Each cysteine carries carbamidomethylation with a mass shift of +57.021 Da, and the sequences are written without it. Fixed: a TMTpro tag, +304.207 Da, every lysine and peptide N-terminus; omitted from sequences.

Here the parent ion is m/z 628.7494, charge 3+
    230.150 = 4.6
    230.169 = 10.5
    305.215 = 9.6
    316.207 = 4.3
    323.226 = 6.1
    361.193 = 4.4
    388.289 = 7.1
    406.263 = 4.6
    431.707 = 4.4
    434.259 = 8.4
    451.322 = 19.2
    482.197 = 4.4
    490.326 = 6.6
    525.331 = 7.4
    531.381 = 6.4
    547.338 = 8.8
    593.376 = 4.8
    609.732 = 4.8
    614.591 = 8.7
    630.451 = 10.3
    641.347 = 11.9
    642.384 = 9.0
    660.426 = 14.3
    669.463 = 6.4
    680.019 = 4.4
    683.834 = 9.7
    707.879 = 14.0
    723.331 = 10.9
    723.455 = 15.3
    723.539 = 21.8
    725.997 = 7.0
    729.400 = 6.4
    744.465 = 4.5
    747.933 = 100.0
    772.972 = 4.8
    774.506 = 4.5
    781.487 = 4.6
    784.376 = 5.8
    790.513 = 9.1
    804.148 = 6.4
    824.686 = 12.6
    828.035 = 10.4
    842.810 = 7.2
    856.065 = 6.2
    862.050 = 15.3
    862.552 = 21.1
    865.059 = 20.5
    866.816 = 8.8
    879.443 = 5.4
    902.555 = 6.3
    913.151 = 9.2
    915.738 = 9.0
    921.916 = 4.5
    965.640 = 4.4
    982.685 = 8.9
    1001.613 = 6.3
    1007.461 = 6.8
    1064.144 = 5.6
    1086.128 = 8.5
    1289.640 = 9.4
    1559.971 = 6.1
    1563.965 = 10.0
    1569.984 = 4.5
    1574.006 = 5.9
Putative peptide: ELLEIVKK
Chance of being right: 90%
Alternatives: nothing close
Modified residues: only the fixed ones | Monoisotopic mass: 1883.2277 Da | Share of listed intensity explained: 16% | Bonds covered: 6 of 7 | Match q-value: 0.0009 | Protein match: S-adenosylmethionine synthase isoform type-2 (MAT2A, P31153) | Residues: 344-351 | Neutral mass: 1883.226 Da
Assignments:
305.215,cleaved tag
406.263,a1
434.259,b1
451.322,y1
547.338,b2
660.426,b3
669.463,y6++
725.997,y7++
902.555,b5
982.685,y3
1001.613,b6

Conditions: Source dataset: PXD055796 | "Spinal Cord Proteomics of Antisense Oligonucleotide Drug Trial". Species of origin: Homo sapiens. Recorded for this sample: run type: fraction series; material: spinal cord tissue; extract: high-pH reversed-phase peptide fraction; fraction: 23. The protease here was trypsin. Instrument and fragmentation method: Orbitrap Astral, HCD.